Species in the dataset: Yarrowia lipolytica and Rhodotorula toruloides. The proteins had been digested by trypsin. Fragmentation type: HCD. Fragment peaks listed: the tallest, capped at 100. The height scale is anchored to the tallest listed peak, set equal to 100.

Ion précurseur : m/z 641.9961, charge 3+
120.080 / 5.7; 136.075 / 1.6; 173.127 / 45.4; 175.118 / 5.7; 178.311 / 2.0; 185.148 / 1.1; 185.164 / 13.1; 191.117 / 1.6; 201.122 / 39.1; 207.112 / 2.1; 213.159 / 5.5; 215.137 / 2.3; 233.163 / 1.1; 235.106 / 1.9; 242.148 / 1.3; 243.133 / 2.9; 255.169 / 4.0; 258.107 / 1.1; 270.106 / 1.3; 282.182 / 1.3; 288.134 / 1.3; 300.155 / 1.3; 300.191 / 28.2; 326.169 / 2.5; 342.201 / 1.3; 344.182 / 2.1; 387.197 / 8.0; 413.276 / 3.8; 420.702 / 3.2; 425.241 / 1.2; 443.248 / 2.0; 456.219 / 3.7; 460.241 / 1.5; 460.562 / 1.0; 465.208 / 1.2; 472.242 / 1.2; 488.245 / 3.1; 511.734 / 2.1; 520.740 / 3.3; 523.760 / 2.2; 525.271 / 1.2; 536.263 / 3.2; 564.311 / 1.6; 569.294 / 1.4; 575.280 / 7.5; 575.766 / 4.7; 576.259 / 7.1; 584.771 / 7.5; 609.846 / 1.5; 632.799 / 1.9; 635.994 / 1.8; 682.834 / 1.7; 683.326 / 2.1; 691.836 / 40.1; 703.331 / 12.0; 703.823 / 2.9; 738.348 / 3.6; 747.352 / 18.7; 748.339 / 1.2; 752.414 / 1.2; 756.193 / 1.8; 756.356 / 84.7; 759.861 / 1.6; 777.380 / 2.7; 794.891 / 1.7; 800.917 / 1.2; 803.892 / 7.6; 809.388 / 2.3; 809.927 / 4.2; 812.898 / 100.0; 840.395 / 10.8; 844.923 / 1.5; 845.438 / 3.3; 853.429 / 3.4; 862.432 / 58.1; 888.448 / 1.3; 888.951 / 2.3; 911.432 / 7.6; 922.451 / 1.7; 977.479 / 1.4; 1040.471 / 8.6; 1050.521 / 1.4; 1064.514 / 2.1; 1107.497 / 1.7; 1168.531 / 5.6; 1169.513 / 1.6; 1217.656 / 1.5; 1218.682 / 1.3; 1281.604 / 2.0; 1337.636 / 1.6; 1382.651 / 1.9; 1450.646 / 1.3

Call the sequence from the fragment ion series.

The precursor ion (m/z 641.9961, charge 3+) has a neutral mass of 1922.966 Da.

Start at 19.018 (water plus a proton) and follow the y series from the C-terminus:
y1 175.118: +156.100 = R
y3 387.197: +212.079 = possibly D + P
y4 488.245: +101.048 = T
y5 575.280: +87.035 = S
y6 703.331: +128.051 = Q
y7 840.395: +137.064 = H
y8 911.432: +71.037 = A
y9 1040.471: +129.039 = E
y10 1168.531: +128.060 = Q
y11 1281.604: +113.073 = L/I
y12 1382.651: +101.047 = T
Remainder from the last y ion to MH+: 541.32 = a gap (residues unknown)

With a proton (1.007) as the starting point, the b ladder from the N-terminus reads:
b2 201.122: +200.115 = possibly L/I + S, or T + V
b3 300.191: +99.069 = V
b4 413.276: +113.085 = L/I

Across the two ladders, b 413.276 to the complement of y 1382.651: 129.05 = E

From these steps alone: <gap 200.115>VLETLQEAHQST<gap 212.079>R. Read L as L or I.

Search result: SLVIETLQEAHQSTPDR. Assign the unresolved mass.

SL weighs 200.116, for the gap of 200.115.
PD weighs 212.080, for the gap of 212.079.
Total: 1922.970 Da calculated, 1922.966 Da from the precursor.

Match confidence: very strong
Fragment ions: 812.90 is y14^2, 756.36 is y13^2, 862.43 is y15^2, 173.13 is a2, 691.84 is y12^2, 201.12 is b2, 300.19 is b3, 747.35 is y13-H2O^2, 185.16 is int(LV-CO), 703.33 is y6, 840.40 is y7, 1040.47 is y9, 387.20 is y3, 911.43 is y8, 803.89 is y14-H2O^2, 584.77 is y10^2, 575.28 is y5, 576.26 is y10-NH3^2, 175.12 is y1, 1168.53 is y10, 213.16 is int(LV), 575.77 is y10-H2O^2, 413.28 is b4, 456.22 is y8^2, 853.43 is y15-H2O^2, 520.74 is y9^2, 420.70 is y7^2, 488.25 is y4, 243.13 is int(IE), 326.17 is int(IET-H2O), 215.14 is int(TL), 511.73 is y9-H2O^2, 683.33 is y12-NH3^2, 344.18 is int(IET), 443.25 is int(VIET), 1281.60 is y11, 632.80 is y11-NH3^2, 1382.65 is y12, 635.99 is precursor-H2O^3, 682.83 is y12-H2O^2, 242.15 is int(LQ), 282.18 is b3-H2O, 342.20 is int(VIE), 472.24 is int(ETLQ), 258.11 is int(QE)